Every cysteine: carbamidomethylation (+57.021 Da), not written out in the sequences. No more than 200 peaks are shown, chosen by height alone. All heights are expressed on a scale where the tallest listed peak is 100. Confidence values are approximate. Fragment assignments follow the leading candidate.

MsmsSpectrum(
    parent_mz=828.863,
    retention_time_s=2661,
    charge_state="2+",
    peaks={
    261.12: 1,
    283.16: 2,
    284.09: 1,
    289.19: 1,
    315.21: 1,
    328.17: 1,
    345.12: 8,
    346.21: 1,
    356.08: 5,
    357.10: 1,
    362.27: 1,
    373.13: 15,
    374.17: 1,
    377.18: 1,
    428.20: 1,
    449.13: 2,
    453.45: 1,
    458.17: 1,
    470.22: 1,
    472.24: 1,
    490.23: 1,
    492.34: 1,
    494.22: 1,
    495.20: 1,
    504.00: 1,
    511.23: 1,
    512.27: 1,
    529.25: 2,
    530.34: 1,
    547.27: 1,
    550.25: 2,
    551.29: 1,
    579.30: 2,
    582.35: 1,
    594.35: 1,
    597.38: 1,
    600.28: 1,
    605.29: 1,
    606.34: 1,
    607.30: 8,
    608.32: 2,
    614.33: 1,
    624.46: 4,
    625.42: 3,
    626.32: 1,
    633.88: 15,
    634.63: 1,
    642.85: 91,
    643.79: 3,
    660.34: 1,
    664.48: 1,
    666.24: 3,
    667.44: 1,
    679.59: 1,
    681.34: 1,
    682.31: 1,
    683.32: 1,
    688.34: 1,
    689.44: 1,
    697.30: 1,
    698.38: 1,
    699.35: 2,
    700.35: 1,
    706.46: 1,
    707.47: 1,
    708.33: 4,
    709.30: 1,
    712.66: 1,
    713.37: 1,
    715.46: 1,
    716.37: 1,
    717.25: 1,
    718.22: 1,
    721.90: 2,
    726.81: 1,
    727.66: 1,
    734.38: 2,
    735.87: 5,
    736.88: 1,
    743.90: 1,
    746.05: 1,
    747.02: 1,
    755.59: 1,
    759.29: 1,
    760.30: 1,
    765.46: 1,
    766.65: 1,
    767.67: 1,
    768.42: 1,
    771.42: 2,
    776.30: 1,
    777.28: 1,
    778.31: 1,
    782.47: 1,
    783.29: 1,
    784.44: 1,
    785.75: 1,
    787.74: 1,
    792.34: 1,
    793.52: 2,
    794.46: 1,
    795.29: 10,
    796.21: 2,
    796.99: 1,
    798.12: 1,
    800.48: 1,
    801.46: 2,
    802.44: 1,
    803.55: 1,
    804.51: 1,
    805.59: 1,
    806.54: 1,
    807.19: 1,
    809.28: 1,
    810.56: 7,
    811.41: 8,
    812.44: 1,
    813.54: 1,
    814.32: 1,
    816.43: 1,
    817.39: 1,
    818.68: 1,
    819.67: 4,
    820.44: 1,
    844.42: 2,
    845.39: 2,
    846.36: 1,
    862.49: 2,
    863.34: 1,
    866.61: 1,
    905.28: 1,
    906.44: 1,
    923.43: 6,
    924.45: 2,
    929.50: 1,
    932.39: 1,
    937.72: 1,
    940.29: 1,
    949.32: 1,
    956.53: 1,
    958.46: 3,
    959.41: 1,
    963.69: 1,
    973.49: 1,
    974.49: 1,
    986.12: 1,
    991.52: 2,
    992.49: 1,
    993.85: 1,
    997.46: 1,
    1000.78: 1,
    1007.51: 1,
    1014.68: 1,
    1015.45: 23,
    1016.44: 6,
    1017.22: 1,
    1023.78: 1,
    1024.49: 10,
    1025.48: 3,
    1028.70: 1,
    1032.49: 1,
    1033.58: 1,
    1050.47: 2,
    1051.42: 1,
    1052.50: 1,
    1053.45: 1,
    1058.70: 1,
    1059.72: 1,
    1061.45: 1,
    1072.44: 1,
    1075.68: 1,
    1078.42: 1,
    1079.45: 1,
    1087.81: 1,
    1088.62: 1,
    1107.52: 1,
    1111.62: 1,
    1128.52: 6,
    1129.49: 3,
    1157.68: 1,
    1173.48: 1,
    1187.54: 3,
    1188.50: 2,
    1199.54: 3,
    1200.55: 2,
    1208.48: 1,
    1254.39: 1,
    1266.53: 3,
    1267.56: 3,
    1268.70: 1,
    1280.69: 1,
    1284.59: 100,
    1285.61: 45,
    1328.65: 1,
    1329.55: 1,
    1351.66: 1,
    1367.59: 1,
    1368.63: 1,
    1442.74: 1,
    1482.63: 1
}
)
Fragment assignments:
607.30 y5
708.33 y6 +T
795.29 y7 +S
923.43 y8 +Q
1024.49 y9 +T
1187.54 y10 +Y
1284.59 y11 +P
642.85 y11^2
735.87 y12^2 +W
373.13 b2 +WW
734.38 b5 +PYT
1266.53 y11-18
633.88 y11-18^2
345.12 a2
374.17 b2 M+1
608.32 y5 M+1
709.30 y6 M+1
796.21 y7 M+1
924.45 y8 M+1
1025.48 y9 M+1
1188.50 y10 M+1
1285.61 y11 M+1
Suggested sequence: WWPYTQSTGTCNR
Certainty: almost certain
Mods: only the fixed ones
Calculated monoisotopic mass: 1655.7151 Da
Bond coverage: 8 of 12
Protein: Peptidase C1A papain C-terminal domain-containing protein (CHLRE_01g010832v5, A0A2K3E5G0)

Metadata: The origin of the sample is Chlamydomonas reinhardtii. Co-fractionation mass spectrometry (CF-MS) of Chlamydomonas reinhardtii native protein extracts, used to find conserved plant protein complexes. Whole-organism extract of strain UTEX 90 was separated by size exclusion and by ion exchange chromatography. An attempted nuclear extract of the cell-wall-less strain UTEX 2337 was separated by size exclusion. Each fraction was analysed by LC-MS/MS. The sample: run type: fraction series; material: whole cells; fraction: 50. Digestion: trypsin. Fragmentation was done with CID. MS2 resolution: low (0.5 m/z tolerance).